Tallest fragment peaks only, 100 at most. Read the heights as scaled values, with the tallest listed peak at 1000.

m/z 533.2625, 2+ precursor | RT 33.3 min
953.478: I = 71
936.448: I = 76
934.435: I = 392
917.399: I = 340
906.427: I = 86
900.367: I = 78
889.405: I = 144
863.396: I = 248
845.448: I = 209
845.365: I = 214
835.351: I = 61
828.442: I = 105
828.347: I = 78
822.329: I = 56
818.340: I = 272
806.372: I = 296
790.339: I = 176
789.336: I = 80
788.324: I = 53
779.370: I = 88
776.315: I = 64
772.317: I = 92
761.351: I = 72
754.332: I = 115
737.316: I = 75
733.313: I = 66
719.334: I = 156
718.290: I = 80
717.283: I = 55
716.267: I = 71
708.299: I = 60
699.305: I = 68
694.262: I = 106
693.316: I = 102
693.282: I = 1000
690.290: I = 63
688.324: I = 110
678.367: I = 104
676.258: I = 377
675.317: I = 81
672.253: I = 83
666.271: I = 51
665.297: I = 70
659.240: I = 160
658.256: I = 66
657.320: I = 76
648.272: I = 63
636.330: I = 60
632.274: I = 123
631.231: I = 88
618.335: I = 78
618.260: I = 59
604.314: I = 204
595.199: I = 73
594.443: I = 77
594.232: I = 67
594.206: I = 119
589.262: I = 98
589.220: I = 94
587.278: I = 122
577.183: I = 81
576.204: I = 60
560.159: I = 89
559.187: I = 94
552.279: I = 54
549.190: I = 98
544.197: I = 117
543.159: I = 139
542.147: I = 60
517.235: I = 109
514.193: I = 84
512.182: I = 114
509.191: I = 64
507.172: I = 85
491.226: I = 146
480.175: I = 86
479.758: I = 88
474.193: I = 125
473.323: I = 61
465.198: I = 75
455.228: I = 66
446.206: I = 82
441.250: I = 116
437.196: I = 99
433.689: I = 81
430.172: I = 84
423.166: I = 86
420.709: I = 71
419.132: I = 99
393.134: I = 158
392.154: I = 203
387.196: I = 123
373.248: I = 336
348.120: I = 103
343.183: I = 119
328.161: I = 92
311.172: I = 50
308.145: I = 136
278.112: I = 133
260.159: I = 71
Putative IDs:
* SDYNNVIGAL 0.99
Modified residues: none
Chemical formula: C46H72N12O17
Calculated monoisotopic mass: 1064.5138 Da
Precursor error: -3.2 ppm
Specificity: one end was not made by the enzyme
Peak labels: 260.159 (y3), 373.248 (y4), 480.175 (b4), 594.206 (b5), 693.282 (b6), 806.372 (b7), 863.396 (b8), 934.435 (b9), 348.120 (b3-H2O), 576.204 (b5-H2O), 577.183 (b5-NH3), 676.258 (b6-NH3), 789.336 (b7-NH3), 845.365 (b8-H2O), 917.399 (b9-NH3), 665.297 (a6), 328.161 (int NNV), 441.250 (int NNVI), 491.226 (int YNNV)

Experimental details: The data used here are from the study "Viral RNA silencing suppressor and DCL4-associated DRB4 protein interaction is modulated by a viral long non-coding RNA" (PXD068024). Sampled organism(s): Nicotiana benthamiana. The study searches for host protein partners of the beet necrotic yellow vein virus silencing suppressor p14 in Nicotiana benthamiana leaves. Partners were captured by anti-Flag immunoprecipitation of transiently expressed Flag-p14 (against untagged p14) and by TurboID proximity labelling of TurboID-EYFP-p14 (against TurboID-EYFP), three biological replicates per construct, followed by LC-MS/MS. Sample conditions: material: leaf; treatment: TurboID-EYFP-p14 (bait); extract: streptavidin enrichment of biotinylated proteins; dose: 200 µM biotin; time: 40 h post-infiltration plus 6 h biotin; method: timsTOF Pro 2, DDA. The proteins underwent trypsin digestion.